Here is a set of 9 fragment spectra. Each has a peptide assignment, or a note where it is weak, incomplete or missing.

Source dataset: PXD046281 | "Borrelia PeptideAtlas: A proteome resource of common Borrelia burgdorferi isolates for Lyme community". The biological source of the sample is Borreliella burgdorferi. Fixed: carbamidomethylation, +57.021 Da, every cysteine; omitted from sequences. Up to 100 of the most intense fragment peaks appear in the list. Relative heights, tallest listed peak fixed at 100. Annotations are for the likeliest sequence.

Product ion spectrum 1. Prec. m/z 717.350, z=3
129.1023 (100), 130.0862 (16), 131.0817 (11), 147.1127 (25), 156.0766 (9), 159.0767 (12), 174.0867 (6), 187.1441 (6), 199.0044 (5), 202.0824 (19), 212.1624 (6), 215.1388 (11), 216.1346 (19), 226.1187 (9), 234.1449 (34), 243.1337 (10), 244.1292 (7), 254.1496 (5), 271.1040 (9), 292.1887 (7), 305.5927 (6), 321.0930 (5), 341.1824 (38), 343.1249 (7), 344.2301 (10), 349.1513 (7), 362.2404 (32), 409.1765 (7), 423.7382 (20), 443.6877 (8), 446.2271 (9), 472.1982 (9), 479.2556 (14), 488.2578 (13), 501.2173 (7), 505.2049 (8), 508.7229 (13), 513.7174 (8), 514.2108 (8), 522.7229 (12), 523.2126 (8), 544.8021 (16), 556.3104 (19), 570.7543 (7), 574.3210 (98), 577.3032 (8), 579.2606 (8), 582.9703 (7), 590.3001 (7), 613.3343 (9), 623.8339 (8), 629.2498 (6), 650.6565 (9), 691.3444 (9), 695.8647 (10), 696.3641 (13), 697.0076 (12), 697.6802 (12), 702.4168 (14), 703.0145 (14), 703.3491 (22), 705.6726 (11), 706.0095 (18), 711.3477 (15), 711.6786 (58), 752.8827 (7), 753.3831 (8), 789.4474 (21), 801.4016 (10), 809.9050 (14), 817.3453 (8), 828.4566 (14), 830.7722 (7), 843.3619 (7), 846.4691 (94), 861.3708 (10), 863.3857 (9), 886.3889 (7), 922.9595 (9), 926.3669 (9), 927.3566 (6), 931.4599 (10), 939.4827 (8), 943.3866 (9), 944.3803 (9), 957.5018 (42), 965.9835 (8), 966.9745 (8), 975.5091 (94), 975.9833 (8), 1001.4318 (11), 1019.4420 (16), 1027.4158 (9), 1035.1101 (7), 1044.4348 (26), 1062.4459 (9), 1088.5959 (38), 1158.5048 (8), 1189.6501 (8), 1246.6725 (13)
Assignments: {"y1-H2O": 129.10, "y1-NH3": 130.09, "internal GT-CO": 131.08, "y1": 147.11, "internal GT": 159.08, "internal TL-CO": 187.14, "internal GSG": 202.08, "internal TL": 215.14, "y2-H2O": 216.13, "y2": 234.14, "internal LE": 243.13, "internal DK": 244.13, "internal KPD": 341.18, "y3-H2O": 344.23, "y3": 362.24, "b8²⁺": 409.18, "y8²⁺": 423.74, "b9-H2O²⁺": 443.69, "b10-H2O²⁺": 472.20, "y9-H2O²⁺": 479.26, "y9²⁺": 488.26, "b5-NH3": 514.21, "b11-H2O²⁺": 522.72, "b11-NH3²⁺": 523.21, "y10²⁺": 544.80, "y5-H2O": 556.31, "y5": 574.32, "b12-H2O²⁺": 579.26, "y12²⁺": 623.83, "y19³⁺": 650.66, "y14²⁺": 695.86, "y14²⁺+i": 696.36, "y6": 702.42, "p-H2O³⁺": 711.35, "p-NH3³⁺": 711.68, "y15²⁺": 753.38, "y7": 789.45, "y16-H2O²⁺": 801.40, "b8": 817.35, "y8-H2O": 828.46, "y8": 846.47, "y18-H2O²⁺": 922.96, "b10-H2O": 943.39, "b10-H2O+i": 944.38, "y9-H2O": 957.50, "y19-NH3²⁺": 966.97, "y9": 975.51, "b11-H2O": 1044.43, "b11": 1062.45, "y10": 1088.60, "b12-NH3": 1158.50, "y11": 1189.65, "y12": 1246.67}
ID: (ac)-GTSDKNN(deam)GSGTLEGSKPDKSK, 0.40; (ac)-GTSDKNNGSGTLEGSKPDKSK at M+1, 0.35; (ac)-GTSDKN(deam)NGSGTLEGSKPDKSK, 0.20
Neutral mass: 2149.028 Da

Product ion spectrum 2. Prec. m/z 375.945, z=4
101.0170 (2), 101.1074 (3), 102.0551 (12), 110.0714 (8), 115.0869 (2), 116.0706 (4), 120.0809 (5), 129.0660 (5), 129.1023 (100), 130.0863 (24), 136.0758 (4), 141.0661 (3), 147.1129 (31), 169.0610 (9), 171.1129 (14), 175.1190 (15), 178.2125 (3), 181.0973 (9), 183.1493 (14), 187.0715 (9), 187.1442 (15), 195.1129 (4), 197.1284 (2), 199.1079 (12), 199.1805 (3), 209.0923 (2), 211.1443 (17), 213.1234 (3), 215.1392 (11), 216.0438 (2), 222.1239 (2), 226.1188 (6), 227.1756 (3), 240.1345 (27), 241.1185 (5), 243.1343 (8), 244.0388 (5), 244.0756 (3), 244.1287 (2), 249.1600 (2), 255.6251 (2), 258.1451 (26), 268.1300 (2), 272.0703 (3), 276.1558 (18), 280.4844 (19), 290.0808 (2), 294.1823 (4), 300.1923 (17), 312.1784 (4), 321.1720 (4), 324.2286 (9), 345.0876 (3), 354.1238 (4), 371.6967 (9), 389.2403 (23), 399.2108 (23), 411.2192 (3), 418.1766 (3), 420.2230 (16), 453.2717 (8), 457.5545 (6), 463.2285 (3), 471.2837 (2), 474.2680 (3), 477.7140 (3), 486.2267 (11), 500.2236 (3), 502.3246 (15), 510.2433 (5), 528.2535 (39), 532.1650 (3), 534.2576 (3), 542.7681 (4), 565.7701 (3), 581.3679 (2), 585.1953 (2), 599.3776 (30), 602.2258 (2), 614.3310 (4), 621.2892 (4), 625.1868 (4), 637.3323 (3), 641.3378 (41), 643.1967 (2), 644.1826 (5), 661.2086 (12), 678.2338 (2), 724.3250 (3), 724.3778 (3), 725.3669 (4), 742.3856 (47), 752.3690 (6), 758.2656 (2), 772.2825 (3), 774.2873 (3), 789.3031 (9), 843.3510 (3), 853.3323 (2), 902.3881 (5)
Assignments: nothing assigned
ID: no reliable match
Neutral mass: 1499.751 Da

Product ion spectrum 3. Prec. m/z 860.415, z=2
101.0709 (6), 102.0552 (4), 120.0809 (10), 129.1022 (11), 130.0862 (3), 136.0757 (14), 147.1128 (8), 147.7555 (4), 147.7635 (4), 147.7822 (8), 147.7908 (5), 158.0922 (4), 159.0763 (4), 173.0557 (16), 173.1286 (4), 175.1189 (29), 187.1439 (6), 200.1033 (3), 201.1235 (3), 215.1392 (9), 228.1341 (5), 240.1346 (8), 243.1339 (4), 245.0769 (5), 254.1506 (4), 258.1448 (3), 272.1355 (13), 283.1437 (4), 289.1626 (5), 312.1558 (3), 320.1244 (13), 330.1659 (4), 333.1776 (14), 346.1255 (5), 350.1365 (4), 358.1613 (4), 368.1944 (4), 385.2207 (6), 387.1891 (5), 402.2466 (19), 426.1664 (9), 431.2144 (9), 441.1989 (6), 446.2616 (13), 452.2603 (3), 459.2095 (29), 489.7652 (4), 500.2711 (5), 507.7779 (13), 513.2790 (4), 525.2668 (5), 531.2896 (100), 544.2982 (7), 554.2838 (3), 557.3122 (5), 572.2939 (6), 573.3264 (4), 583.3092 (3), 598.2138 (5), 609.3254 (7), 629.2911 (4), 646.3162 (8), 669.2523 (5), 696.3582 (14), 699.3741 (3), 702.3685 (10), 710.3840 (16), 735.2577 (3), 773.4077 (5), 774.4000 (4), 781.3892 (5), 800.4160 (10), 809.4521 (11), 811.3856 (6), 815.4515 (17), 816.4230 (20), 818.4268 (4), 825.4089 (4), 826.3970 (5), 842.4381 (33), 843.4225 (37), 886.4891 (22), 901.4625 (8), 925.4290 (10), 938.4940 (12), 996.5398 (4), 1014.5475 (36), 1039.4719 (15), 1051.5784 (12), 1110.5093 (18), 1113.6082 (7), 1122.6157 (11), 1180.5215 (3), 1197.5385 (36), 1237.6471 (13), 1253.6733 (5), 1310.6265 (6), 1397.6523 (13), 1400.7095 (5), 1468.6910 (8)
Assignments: nothing assigned
ID: unidentified
Neutral mass: 1718.815 Da

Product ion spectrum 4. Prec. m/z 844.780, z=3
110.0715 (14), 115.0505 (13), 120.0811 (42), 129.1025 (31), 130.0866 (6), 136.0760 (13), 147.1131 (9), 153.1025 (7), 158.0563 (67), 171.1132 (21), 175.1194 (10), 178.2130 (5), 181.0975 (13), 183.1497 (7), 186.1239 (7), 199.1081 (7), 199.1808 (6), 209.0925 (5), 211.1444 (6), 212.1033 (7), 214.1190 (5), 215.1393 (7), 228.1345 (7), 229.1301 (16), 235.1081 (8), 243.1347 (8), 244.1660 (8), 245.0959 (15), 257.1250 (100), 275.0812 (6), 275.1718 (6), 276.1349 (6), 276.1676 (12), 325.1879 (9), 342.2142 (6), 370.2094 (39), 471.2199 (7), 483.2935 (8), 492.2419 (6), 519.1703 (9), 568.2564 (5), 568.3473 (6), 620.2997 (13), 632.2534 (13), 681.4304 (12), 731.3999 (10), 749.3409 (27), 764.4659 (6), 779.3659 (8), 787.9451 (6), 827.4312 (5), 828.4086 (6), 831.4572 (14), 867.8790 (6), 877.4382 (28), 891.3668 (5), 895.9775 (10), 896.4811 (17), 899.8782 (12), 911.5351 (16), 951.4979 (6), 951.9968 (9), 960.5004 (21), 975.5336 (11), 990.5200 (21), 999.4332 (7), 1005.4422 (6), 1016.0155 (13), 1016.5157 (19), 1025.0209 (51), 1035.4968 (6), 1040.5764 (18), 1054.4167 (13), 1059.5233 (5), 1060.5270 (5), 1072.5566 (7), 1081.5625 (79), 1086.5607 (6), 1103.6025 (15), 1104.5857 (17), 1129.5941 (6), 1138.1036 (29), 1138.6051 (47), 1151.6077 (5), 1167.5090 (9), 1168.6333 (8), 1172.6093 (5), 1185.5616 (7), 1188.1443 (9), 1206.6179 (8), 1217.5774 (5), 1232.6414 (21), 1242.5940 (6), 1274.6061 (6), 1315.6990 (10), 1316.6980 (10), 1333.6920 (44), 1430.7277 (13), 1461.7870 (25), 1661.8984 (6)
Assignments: nothing assigned
ID: no peptide assigned
Neutral mass: 2531.318 Da

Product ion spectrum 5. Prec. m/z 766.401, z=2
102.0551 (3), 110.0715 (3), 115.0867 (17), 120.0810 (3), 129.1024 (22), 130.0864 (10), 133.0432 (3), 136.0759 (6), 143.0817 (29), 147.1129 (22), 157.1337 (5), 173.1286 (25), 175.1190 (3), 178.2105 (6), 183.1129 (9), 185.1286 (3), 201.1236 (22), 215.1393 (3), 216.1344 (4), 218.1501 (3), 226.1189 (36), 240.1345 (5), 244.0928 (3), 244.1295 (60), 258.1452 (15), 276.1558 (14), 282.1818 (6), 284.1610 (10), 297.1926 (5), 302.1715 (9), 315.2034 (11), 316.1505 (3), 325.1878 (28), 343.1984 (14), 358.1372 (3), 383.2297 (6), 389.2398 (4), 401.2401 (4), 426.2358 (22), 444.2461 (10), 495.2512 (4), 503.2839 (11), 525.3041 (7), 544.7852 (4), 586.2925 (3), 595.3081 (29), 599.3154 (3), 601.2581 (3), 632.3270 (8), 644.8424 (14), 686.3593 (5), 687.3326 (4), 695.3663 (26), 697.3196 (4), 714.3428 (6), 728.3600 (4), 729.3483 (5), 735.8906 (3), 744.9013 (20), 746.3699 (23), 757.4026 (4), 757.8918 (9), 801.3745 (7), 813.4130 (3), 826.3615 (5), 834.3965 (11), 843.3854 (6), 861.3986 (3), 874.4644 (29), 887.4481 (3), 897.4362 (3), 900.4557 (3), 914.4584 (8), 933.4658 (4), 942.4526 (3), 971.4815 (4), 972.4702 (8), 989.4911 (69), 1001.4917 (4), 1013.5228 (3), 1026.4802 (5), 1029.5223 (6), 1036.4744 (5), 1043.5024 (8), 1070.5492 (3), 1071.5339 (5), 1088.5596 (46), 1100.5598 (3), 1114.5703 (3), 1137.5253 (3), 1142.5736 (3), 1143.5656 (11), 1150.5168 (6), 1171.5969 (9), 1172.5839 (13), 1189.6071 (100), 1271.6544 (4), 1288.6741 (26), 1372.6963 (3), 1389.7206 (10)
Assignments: {"immonium E": 102.06, "y1-H2O": 129.10, "y1-NH3": 130.09, "y1": 147.11, "internal TV-CO": 173.13, "internal TV-H2O": 183.11, "internal TV": 201.12, "a2": 215.14, "internal DK-CO": 216.13, "internal NE": 244.09, "internal DK": 244.13, "y2-H2O": 258.15, "y2": 276.16, "internal TVT-H2O": 284.16, "internal TVT": 302.17, "internal TVD": 316.15, "internal VDK": 343.20, "internal NEN": 358.14, "y3": 389.24, "internal TVTV": 401.24, "internal TVDK": 444.25, "y8²⁺": 495.25, "y4": 503.28, "y9²⁺": 544.79, "y10²⁺": 595.31, "y5": 632.33, "y11²⁺": 644.84, "y12-H2O²⁺": 686.36, "y12²⁺": 695.37, "y6-H2O": 728.36, "y6-NH3": 729.35, "y6": 746.37, "y7": 874.46, "y8-H2O": 971.48, "y8-NH3": 972.47, "y8": 989.49, "y9-H2O": 1070.55, "y9-NH3": 1071.53, "y9": 1088.56, "a10": 1114.57, "b10": 1142.57, "b10+i": 1143.57, "y10-H2O": 1171.60, "y10-NH3": 1172.58, "y10": 1189.61, "y11-NH3": 1271.65, "y11": 1288.67, "y12-NH3": 1372.70, "y12": 1389.72}
ID: (ac)-VTVTVDKNENLEK at M+1, 0.90
PTMs: acetylation on the N-terminus; Neutral mass: 1530.787 Da (M+1 peak)

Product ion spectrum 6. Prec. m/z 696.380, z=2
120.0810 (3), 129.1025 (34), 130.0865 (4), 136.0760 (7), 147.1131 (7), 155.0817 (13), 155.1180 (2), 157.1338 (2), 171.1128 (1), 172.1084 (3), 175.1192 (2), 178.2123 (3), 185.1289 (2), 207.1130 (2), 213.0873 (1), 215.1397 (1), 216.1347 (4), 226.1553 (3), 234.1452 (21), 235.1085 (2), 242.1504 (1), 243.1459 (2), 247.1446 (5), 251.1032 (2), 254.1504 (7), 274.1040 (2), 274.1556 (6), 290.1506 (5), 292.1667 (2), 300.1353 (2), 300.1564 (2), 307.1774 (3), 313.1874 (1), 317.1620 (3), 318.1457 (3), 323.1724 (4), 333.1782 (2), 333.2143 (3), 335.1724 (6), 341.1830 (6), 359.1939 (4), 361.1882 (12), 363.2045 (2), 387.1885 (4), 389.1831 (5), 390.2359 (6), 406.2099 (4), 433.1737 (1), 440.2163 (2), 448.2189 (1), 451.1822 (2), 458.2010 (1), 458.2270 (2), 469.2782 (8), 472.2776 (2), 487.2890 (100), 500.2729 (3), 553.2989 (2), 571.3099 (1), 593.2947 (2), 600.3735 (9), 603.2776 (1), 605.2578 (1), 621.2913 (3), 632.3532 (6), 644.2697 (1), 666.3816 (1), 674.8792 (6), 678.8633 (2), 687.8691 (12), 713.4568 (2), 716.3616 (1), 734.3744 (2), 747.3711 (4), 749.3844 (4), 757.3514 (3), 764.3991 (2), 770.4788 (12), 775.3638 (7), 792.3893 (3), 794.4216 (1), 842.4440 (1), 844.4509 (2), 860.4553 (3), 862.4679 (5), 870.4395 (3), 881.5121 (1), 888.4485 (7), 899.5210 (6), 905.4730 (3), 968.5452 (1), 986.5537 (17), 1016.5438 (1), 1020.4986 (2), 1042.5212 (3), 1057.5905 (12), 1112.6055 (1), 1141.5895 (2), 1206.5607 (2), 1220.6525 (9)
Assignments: nothing assigned
ID: unknown
Neutral mass: 1390.745 Da

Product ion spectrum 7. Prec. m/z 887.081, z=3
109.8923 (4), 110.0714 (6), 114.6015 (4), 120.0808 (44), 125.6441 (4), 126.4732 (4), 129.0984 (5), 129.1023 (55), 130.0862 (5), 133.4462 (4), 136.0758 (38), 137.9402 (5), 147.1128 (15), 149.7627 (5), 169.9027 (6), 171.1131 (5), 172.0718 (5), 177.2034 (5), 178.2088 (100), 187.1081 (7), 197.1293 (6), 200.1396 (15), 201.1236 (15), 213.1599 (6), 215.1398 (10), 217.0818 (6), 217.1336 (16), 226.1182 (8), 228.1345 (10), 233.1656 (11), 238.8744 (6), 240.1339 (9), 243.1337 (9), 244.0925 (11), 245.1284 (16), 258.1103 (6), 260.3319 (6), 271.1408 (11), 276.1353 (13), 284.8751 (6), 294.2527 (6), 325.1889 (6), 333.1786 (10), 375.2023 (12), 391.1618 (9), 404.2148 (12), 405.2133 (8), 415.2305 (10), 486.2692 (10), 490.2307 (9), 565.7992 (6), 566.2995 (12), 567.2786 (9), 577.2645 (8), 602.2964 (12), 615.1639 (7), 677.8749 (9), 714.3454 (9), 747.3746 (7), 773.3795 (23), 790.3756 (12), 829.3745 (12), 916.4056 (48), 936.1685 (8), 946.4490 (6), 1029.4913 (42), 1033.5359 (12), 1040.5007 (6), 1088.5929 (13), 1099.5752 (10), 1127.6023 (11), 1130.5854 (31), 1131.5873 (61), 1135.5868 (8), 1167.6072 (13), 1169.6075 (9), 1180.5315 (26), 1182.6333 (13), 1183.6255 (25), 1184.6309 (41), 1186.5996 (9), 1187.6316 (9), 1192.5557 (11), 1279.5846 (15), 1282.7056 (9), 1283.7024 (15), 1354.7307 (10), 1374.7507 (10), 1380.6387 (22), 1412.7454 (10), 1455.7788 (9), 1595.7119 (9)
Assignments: {"immonium F": 120.08, "y1-H2O": 129.10, "y1-NH3": 130.09, "immonium Y": 136.08, "y1": 147.11, "internal AGE": 258.11, "b3": 271.14, "y3": 333.18, "internal VFQ": 375.20, "internal FQD": 391.16, "y4": 404.21, "internal VFQD": 490.23, "y5": 567.28, "y6": 714.35, "b8": 790.38, "y7": 829.37, "y8": 916.41, "y9": 1029.49, "b11": 1180.53, "y10": 1192.56, "b13": 1380.64}
ID: VNGVSM(ox)SVFQDVTSYISDFYAGEK, 0.99
PTMs: oxidation on M6; Neutral mass: 2658.221 Da

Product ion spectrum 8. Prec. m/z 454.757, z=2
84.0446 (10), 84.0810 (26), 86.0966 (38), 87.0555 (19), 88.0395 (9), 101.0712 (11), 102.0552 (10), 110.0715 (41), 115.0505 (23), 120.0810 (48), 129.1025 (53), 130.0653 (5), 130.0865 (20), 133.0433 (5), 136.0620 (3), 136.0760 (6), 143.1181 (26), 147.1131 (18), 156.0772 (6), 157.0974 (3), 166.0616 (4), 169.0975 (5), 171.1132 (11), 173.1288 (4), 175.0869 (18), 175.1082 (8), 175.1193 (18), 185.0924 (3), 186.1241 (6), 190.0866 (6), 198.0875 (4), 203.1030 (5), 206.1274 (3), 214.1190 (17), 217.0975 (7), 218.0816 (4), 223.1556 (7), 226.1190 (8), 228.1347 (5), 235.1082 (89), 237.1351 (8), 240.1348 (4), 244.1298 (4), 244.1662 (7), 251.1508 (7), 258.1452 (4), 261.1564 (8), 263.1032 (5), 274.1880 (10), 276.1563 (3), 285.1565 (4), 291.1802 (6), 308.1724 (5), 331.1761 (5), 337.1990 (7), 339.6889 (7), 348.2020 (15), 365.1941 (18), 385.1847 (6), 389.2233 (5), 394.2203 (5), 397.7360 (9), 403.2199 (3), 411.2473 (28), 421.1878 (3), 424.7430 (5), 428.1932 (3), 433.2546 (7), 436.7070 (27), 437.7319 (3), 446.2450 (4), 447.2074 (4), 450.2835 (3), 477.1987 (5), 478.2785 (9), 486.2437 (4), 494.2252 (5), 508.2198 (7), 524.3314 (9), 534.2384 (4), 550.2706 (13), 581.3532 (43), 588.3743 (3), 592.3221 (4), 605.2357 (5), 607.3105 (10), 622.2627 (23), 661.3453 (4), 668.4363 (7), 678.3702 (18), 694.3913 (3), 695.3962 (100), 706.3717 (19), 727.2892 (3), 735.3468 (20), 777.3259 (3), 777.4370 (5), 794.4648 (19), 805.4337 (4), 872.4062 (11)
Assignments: {"immonium L/I": 86.10, "immonium N": 87.06, "immonium H": 110.07, "y1": 175.12, "y2": 274.19, "internal NGL": 285.16, "y5²⁺": 291.18, "internal GLH": 308.17, "y6-NH3²⁺": 339.69, "y6²⁺": 348.20, "y7-NH3²⁺": 389.22, "y3-NH3": 394.22, "y7²⁺": 397.74, "y3": 411.25, "y4": 524.33, "y5": 581.35, "y6-NH3": 678.37, "y6": 695.40, "y7-NH3": 777.44, "y7": 794.46}
ID: (ac)-AVNGLHVR at M+1, 0.90
PTMs: acetylation on the N-terminus; Neutral mass: 907.499 Da (M+1 peak)

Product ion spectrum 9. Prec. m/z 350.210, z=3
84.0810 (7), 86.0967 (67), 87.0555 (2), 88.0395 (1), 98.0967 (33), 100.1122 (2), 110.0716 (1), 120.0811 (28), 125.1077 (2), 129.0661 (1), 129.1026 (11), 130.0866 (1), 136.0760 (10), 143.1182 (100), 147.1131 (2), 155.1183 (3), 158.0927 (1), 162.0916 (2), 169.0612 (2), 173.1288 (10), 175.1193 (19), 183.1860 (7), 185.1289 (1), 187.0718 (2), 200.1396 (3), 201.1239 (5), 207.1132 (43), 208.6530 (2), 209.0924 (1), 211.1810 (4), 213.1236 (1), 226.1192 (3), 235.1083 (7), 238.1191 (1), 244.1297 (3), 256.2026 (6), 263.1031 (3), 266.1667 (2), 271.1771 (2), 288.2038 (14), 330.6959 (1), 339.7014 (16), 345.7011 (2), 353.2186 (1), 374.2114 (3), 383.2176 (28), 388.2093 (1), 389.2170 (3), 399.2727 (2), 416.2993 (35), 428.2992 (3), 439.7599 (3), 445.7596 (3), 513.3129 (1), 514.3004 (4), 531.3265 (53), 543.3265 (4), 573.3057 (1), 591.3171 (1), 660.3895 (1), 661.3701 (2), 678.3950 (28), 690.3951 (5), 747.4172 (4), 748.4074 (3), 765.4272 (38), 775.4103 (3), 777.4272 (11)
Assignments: {"immonium K-NH3": 84.08, "immonium L/I": 86.10, "immonium F": 120.08, "a1": 143.12, "y1-NH3": 158.09, "internal LS-CO": 173.13, "y1": 175.12, "internal LS": 201.12, "internal SF-CO": 207.11, "internal SF": 235.11, "internal KN(deam)": 244.13, "a2": 256.20, "y4²⁺": 266.17, "y5²⁺": 339.70, "b3-H2O": 353.22, "y6-H2O²⁺": 374.21, "y6²⁺": 383.22, "y7²⁺": 439.76, "y4-H2O": 513.31, "y4-NH3": 514.30, "y4": 531.33, "y5-NH3": 661.37, "y5": 678.40, "y6-H2O": 747.42, "y6-NH3": 748.41, "y6": 765.43}
ID: (ac)-KLSFIKN(deam)R, 0.65; (ac)-KLSIFKN(deam)R, 0.10
The peaks leave doubt about the order of one residue pair.
Neutral mass: 1047.608 Da